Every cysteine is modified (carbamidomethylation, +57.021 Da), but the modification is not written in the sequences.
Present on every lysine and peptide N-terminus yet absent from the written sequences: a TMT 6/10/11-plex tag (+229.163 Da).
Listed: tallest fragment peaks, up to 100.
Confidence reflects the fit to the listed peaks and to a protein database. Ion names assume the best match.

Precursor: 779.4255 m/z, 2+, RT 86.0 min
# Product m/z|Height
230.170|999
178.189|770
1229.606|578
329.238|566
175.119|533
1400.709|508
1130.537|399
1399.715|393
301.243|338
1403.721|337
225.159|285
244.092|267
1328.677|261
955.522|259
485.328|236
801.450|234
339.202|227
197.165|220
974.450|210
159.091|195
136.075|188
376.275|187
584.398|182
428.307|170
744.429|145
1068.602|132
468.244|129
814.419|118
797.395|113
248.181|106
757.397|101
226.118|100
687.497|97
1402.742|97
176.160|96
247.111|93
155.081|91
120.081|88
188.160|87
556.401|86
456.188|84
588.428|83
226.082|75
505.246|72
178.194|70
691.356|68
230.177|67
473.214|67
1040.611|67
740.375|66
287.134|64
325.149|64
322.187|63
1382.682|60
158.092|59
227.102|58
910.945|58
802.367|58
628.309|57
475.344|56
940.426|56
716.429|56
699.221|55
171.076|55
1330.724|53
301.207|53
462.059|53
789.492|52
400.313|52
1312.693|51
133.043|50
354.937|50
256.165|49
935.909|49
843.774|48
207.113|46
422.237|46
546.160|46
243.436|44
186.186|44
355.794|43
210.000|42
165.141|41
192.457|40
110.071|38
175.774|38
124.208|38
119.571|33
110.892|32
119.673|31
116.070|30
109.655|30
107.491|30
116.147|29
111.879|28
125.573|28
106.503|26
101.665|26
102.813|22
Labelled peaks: 175.119 (y1 +R); 757.397 (y6); 814.419 (y7 +G); 974.450 (y8 +C); 1130.537 (y10 +GV); 1229.606 (y11 +V); 329.238 (b1 +V); 428.307 (b2 +V); 485.328 (b3 +G); 584.398 (b4 +V); 744.429 (b5 +C); 801.450 (b6 +G); 955.522 (b8 +PG); 1068.602 (b9 +L); 158.092 (y1-NH3); 287.134 (y2-NH3); 473.214 (y3-NH3); 740.375 (y6-NH3); 797.395 (y7-NH3); 301.243 (a1); 400.313 (a2); 556.401 (a4); 716.429 (a5); 1040.611 (a9); 256.165 (int. VGV); 133.043 (Imm-C(cam)); 159.091 (Imm-W); 230.170 (whole tag)
Potential peptides: {"VVGVCGPGLWER": 0.99}
Mass error: +1.8 ppm
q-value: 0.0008
Order taken from the database: P7-G8, W10-E11

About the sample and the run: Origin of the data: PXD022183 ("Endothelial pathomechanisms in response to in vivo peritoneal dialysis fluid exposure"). Sample: Homo sapiens. Digestion was done with trypsin. Which instrument and fragmentation? Q Exactive and HCD.